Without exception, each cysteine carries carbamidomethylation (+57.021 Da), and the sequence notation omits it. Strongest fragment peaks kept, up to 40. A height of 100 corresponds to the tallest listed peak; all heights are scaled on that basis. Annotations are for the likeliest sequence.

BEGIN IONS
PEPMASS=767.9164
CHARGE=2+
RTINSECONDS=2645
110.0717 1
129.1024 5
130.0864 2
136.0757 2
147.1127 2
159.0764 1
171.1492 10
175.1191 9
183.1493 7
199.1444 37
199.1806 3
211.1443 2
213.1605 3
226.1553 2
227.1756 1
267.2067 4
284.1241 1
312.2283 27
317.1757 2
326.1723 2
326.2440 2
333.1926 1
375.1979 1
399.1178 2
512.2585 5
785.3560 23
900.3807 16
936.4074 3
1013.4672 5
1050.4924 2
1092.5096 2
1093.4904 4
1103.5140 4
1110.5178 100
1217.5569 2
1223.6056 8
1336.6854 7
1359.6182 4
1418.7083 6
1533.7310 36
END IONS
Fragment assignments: 110.07 (imm(H)), 171.15 (a2), 175.12 (y1), 183.15 (internal-LP-CO), 199.14 (b2), 199.18 (internal-LL-CO), 211.14 (internal-LP), 213.16 (internal-VL), 227.18 (internal-LL), 312.23 (b3), 326.17 (internal-PID), 326.24 (internal-VLL), 375.20 (y3), 512.26 (y4), 785.36 (y7), 900.38 (y8), 1013.47 (y9), 1092.51 (y10-H2O), 1093.49 (y10-NH3), 1110.52 (y10), 1223.61 (y11), 1336.69 (y12)
Best candidate: VVLLPIDGSEHAER
Probability: 99%
PTMs: none
Monoisotopic mass: 1533.8151 Da
Mass error: +2.0 ppm
Taxon: Schistosoma mansoni

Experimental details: This one is from Schistosoma mansoni. Recorded for this sample: material: esophageal fragment; time: adult, 45 days after mouse infection. enzyme=trypsin.